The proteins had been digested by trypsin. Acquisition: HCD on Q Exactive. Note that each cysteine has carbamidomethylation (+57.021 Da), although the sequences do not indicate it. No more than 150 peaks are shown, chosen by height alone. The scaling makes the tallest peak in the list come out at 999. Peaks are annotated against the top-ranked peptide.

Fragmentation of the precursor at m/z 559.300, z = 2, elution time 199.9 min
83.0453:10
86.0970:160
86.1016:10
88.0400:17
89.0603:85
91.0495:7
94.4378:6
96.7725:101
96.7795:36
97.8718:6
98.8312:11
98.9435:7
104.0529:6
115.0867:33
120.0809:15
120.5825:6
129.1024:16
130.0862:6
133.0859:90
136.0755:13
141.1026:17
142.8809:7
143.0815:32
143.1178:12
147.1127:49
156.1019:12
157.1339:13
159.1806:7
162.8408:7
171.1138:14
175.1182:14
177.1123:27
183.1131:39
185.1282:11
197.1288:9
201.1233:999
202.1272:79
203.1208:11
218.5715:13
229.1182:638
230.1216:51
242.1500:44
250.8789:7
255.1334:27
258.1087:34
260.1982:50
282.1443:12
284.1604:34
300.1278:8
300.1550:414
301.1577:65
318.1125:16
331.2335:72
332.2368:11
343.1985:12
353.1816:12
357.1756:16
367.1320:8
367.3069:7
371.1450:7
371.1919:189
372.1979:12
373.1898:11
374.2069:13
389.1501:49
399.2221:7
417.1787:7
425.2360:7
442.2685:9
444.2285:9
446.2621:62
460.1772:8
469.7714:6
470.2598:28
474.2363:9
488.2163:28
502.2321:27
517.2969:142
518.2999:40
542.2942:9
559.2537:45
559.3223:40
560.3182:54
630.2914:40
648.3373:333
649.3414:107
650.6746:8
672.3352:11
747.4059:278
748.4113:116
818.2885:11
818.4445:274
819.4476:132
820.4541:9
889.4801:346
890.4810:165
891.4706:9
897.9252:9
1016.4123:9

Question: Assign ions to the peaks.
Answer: 86.0970 L/I immonium, 88.0400 a1+, 104.0529 M immonium, 115.0867 int AA-CO, 129.1024 y1-H2O+, 130.0862 y1-NH3+, 143.0815 int AA, 143.1178 int AV-CO, 147.1127 y1+, 157.1339 int LA-CO, 171.1138 int AV, 185.1282 int LA, 201.1233 a2+, 202.1272 a2+ M+1, 229.1182 b2+, 230.1216 b2+ M+1, 242.1500 int AAV, 258.1087 int ADA, 260.1982 y2+, 282.1443 b3-H2O+, 300.1550 b3+, 301.1577 b3+ M+1, 318.1125 int MAD, 331.2335 y3+, 332.2368 y3+ M+1, 343.1985 a4+, 353.1816 b4-H2O+, 371.1919 b4+, 372.1979 b4+ M+1, 373.1898 int AAVM, 374.2069 y7++, 389.1501 int MADA, 417.1787 int VMAD, 442.2685 a5+, 446.2621 y4+, 470.2598 b5+, 517.2969 y5+, 518.2999 y5+ M+1, 648.3373 y6+, 649.3414 y6+ M+1, 672.3352 b7+, 747.4059 y7+, 748.4113 y7+ M+1, 818.4445 y8+, 819.4476 y8+ M+1, 820.4541 y8+ M+2, 889.4801 y9+, 890.4810 y9+ M+1

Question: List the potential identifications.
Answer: DLAAVMADALK
Certainty: 99%